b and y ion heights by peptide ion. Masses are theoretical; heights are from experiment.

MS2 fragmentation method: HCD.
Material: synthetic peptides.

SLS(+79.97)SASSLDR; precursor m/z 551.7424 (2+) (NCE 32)
175.119 200 y(1)
201.123 300 b(2)
290.146 60 y(2)
368.122 50 b(3)
403.230 30 y(3)
490.262 230 y(4)
577.294 999 y(5)
648.331 539 y(6)
735.363 420 y(7)
902.362 280 y(8)

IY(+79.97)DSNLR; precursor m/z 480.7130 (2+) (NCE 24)
175.119 80 y(1)
288.203 40 y(2)
357.121 320 b(2)
402.246 50 y(3)
472.148 80 b(3)
489.278 180 y(4)
559.180 20 b(4)
604.305 779 y(5)
673.223 30 b(5)
786.307 20 b(6)
847.335 999 y(6)

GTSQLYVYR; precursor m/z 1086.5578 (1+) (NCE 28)
175.119 999 y(1)
338.182 190 y(2)
374.167 220 b(4)
437.251 190 y(3)
487.251 549 b(5)
600.314 180 y(4)
650.314 460 b(6)
713.398 150 y(5)
749.383 490 b(7)
841.457 90 y(6)
912.446 170 b(8)
928.489 130 y(7)

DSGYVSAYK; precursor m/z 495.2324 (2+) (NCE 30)
147.113 130 y(1)
203.066 370 b(2)
260.088 90 b(3)
310.176 240 y(2)
365.692 50 y(6)(2+)
381.213 120 y(3)
423.151 70 b(4)
437.719 40 y(8)(2+)
468.245 609 y(4)
567.314 869 y(5)
730.377 300 y(6)
787.398 999 y(7)
874.430 40 y(8)

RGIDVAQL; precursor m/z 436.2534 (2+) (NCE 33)
132.102 230 y(1)
260.160 40 y(2)
306.677 20 b(6)(2+)
327.214 20 b(3)
442.241 999 b(4)
541.309 989 b(5)
612.346 729 b(6)
740.405 300 b(7)

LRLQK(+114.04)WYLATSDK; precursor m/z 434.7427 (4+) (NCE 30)
147.113 659 y(1)
262.140 340 y(2)
270.192 140 b(2)
349.172 639 y(3)
377.240 200 b(5)(2+)
450.219 849 y(4)
470.280 190 b(6)(2+)
511.335 460 b(4)
521.257 999 y(5)
551.811 210 b(7)(2+)
608.353 90 b(8)(2+)
634.341 310 y(6)
753.473 250 b(5)

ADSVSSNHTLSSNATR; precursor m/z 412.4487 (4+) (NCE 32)
175.119 700 y(1)
187.071 999 b(2)
274.103 532 b(3)
274.643 65 y(5)(2+)
276.167 441 y(2)
347.204 700 y(3)
373.172 65 b(4)
461.247 402 y(4)
493.754 130 y(9)(2+)
548.279 156 y(5)
550.776 78 y(10)(2+)
594.292 91 y(11)(2+)
635.311 195 y(6)
637.808 221 y(12)(2+)
748.395 195 y(7)
849.442 143 y(8)
899.385 104 b(9)

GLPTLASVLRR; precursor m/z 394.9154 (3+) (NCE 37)
171.113 569 b(2)
175.119 709 y(1)
268.166 20 b(3)
272.190 20 y(4)(2+)
315.706 80 y(5)(2+)
331.220 40 y(2)
351.224 300 y(6)(2+)
407.767 579 y(7)(2+)
444.304 70 y(3)
458.290 999 y(8)(2+)
506.817 330 y(9)(2+)
543.373 50 y(4)
630.405 150 y(5)
701.442 250 y(6)
814.526 60 y(7)
915.573 60 y(8)